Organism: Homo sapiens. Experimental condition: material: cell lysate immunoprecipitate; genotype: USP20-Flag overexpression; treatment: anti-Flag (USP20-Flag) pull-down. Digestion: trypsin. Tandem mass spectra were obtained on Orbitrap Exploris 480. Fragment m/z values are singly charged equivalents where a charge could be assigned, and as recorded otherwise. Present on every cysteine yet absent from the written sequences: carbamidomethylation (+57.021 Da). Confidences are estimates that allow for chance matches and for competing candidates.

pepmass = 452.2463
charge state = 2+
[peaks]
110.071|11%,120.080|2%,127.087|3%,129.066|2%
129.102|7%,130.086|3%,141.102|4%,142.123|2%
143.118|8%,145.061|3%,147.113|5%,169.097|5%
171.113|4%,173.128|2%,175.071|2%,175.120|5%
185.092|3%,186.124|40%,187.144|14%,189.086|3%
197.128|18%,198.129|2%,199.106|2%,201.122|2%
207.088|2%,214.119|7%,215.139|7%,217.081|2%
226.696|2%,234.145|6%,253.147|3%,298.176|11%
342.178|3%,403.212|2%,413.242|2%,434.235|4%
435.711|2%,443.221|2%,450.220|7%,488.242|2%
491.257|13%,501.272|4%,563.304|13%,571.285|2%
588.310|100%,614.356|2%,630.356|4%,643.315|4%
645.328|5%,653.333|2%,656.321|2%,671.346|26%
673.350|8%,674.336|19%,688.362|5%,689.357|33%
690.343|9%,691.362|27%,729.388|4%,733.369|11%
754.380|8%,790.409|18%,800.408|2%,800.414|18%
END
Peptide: ITTPGGTTR - 99%
Modified residues: none
Formula: C37H66N12O14
Theoretical neutral mass: 902.4821 Da
Mass error: -4.5 ppm
Backbone bonds with an ion: 6 of 8
Specificity: one end was not made by the enzyme
Stretches of unproven order: G6-T8
Peak annotations: 171.11 is internal-TP-CO; 175.12 is y1; 187.14 is a2; 197.13 is b2-H2O; 198.13 is b2-H2O+i; 199.11 is internal-TP; 215.14 is b2; 298.18 is b3-H2O; 413.24 is b4; 434.24 is y4; 491.26 is y5; 571.29 is y6-NH3; 588.31 is y6; 671.35 is y7-H2O; 689.36 is y7; 729.39 is b8; 790.41 is y8